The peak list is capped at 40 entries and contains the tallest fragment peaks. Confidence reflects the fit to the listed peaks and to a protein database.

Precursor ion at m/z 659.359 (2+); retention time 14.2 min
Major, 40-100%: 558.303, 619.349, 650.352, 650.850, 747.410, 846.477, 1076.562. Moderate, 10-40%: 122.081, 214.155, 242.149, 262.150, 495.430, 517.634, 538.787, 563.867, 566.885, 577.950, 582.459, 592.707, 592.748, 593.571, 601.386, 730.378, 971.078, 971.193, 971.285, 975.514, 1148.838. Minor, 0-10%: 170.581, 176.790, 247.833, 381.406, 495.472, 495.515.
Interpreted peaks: 262.150 = y2 +SR; 619.349 = y5 +TQK; 747.410 = y6 +Q; 846.477 = y7 +V; 975.514 = y8 +E; 1076.562 = y9 +T; 538.787 = y9^2; 242.149 = b2 +QL; 730.378 = y6-17; 214.155 = a2; 650.352 = precursor-18^2; 650.850 = precursor-17^2
Match: QLTEVQTQKSR 99%
Mods: none | Chemical formula: C54H96N18O20 | Cleavages seen: 6 of 10 | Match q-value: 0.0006 | Precursor neutral mass: 1316.703 Da | Residues whose order the peaks leave open: Q1-L2, T7-K9, S10-R11

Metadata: Sampled organism(s): Spironucleus salmonicida. Sample details: extract: native anti-HA co-immunoprecipitation eluate. Proteolysis was carried out with trypsin. Spectra from Orbitrap Fusion Lumos.